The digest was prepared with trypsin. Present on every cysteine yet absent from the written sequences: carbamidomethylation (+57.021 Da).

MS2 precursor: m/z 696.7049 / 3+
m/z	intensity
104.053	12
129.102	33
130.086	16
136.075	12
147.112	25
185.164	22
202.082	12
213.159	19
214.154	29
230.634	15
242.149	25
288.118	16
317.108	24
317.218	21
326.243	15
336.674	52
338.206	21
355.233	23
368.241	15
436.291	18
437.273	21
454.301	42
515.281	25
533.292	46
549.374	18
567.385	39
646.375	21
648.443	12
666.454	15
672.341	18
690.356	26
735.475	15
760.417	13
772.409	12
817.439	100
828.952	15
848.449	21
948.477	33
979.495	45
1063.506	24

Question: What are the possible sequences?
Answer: QIIVIVSASNDMGNISEAVK (prob. 99%)

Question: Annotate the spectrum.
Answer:
  104.053 imm. M
  129.102 y1-18
  130.086 y1-17
  147.112 y1
  185.164 IV-28 internal
  202.082 SN internal
  213.159 IV internal
  214.154 a2
  242.149 b2
  288.118 SEA internal
  317.108 SND internal
  317.218 y3
  326.243 IIV internal
  338.206 b3-17
  355.233 b3
  436.291 b4-18
  437.273 b4-17
  454.301 b4
  515.281 y5-18
  533.292 y5
  549.374 b5-18
  567.385 b5
  646.375 y6
  648.443 b6-18
  666.454 b6
  735.475 b7-18
  760.417 y7
  817.439 y8
  948.477 y9
  1063.506 y10